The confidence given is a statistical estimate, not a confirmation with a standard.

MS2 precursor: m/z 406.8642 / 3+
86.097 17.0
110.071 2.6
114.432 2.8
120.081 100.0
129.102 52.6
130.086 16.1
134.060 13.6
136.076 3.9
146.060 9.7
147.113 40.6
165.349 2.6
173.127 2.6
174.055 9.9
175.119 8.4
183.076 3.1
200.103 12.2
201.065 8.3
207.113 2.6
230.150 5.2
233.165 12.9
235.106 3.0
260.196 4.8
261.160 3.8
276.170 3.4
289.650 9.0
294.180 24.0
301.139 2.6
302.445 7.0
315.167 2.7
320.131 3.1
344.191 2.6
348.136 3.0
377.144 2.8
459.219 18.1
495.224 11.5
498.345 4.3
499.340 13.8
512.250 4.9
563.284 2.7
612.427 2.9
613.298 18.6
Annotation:
120.081	Imm-F
129.102	y1-H2O
130.086	y1-NH3
147.113	y1
230.150	b2
276.170	y2-H2O
294.180	y2
344.191	b3
377.144	internal-NDF
459.219	b4
495.224	y7++
512.250	y3
613.298	y4
Sequence: TKNDFTW(diox)FK
Conf.: very likely
Modified residues: dioxidation on W7
Molecular formula: C57H79N13O17
Calculated monoisotopic mass: 1217.5717 Da
Mass error: -0.8 ppm
Explained intensity: 63%
From protein: Complement factor H (CFH, P08603)
Residues: 519-527
Species: Homo sapiens

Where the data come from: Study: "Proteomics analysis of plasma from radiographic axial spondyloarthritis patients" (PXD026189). Source species: Homo sapiens. Sample conditions: material: depleted plasma; treatment: adalimumab; clinical group: axial spondyloarthritis, non-responder. Digested with trypsin. Spectra from Q Exactive HF.